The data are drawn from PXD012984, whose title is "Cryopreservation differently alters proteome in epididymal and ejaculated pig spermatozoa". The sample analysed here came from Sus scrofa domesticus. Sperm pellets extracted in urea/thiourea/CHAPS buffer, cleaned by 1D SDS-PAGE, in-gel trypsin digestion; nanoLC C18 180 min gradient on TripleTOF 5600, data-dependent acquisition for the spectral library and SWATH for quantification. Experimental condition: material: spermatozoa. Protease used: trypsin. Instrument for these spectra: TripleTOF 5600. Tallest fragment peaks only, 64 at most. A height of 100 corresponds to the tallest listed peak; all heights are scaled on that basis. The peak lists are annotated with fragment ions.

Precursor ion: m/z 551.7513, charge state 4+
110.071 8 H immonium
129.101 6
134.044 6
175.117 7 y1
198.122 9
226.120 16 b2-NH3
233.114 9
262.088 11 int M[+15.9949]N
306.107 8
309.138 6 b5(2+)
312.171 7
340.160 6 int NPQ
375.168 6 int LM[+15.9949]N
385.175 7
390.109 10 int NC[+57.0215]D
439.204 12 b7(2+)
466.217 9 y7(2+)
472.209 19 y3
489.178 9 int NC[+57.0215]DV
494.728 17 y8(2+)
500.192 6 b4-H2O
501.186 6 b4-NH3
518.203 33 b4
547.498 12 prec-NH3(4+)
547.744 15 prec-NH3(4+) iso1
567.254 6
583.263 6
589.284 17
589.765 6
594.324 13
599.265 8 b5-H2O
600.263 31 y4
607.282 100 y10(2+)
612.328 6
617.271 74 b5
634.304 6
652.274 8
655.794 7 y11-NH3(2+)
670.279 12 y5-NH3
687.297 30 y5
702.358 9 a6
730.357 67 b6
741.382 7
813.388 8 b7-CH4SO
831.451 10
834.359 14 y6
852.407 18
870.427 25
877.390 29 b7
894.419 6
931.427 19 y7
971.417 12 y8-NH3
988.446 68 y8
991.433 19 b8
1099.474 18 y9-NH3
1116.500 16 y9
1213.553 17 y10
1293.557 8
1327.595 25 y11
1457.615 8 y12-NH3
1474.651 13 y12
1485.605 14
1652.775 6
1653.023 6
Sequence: KNC[+57.0215]DVLM[+15.9949]NPQGPFSQC[+57.0215]HR
Estimated probability: 0.99
PTMs: carbamidomethylation on C3, oxidation on M7 and carbamidomethylation on C16
Elemental formula: C90H142N30O29S3
Calculated monoisotopic mass: 2202.9721 Da
Error: +1.8 ppm
Explained intensity: 79%
Backbone bonds with an ion: 13 of 17
Precursor neutral mass: 2202.976 Da